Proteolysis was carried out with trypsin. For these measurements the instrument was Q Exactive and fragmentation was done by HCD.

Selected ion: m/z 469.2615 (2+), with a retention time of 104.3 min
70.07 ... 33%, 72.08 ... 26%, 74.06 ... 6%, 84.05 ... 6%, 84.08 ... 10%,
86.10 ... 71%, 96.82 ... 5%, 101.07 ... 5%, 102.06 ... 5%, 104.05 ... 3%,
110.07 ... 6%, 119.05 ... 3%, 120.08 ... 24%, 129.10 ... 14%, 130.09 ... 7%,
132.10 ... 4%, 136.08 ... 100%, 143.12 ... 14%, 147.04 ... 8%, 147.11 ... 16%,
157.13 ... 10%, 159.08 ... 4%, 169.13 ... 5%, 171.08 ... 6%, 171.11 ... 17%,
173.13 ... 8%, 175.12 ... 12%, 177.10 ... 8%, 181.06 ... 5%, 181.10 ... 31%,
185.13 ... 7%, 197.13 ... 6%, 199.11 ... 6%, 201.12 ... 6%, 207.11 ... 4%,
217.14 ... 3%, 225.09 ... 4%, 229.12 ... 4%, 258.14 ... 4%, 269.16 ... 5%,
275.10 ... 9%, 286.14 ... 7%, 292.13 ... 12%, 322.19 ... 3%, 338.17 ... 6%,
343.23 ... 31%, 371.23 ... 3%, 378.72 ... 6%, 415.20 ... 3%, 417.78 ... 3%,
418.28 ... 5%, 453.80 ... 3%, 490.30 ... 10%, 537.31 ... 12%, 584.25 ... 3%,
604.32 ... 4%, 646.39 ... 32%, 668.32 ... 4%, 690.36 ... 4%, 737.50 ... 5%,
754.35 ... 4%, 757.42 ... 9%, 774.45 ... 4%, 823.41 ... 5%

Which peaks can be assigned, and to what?
y1 (147.11), y3 (343.23), y4 (490.30), y6 (646.39), y7 (774.45), b2 (292.13), y1-18 (129.10), y1-17 (130.09), y7-17 (757.42), b2-17 (275.10), PV-28 internal (169.13), PV internal (197.13), immonium P (70.07), immonium V (72.08), immonium Q-17 (84.05), immonium K-17 (84.08), immonium Q (101.07), immonium F (120.08), immonium Y (136.08)

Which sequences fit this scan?
YQGVFPVK
Confidence in the match: high

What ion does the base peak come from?
The peak at m/z 136.08 is assigned to immonium Y, which represents the immonium ion of tyrosine.

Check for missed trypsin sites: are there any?
No missed cleavages.

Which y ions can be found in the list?
y1, y3, y4, y6 and y7.

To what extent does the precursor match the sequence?
Calculated m/z: 469.2607; error: +1.6 ppm.